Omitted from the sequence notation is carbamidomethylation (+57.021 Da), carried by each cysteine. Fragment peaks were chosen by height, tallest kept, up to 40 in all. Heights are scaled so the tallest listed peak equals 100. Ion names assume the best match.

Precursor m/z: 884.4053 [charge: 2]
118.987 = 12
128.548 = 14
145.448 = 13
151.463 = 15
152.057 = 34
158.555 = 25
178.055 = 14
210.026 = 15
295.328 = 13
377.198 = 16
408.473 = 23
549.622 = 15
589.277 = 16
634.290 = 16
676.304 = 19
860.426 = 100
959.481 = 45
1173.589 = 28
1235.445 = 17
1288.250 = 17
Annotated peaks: 377.198 [y3 +AMR]; 589.277 [y5 +PD]; 676.304 [y6 +S]; 860.426 [y8 +IA]; 959.481 [y9 +V]; 1173.589 [y11 +DV]
Proposed sequence: GEM[Oxidation]NFDVVIASPDAMR (90%)
Modifications: oxidation on M3
Matched intensity: 48%
Backbone bonds with an ion: 6 of 15
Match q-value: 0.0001
Stretches of unproven order: G1-F5, D6-V7, I9-A10, P12-D13, A14-R16

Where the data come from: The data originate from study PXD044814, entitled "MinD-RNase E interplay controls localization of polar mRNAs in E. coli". Species of origin: Escherichia coli. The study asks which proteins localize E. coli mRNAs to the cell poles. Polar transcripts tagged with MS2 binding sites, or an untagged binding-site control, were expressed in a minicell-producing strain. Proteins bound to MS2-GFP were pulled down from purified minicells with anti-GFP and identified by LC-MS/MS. Recorded for this sample: strain: chi1488 (minicell-producing); material: minicells (cell poles); extract: anti-GFP pull-down of MS2-GFP-bound RNA, on-bead tryptic digest. The proteins underwent trypsin digestion. Instrument = Q Exactive Plus. The software merged each recognised isotope cluster into one peak at charge 1.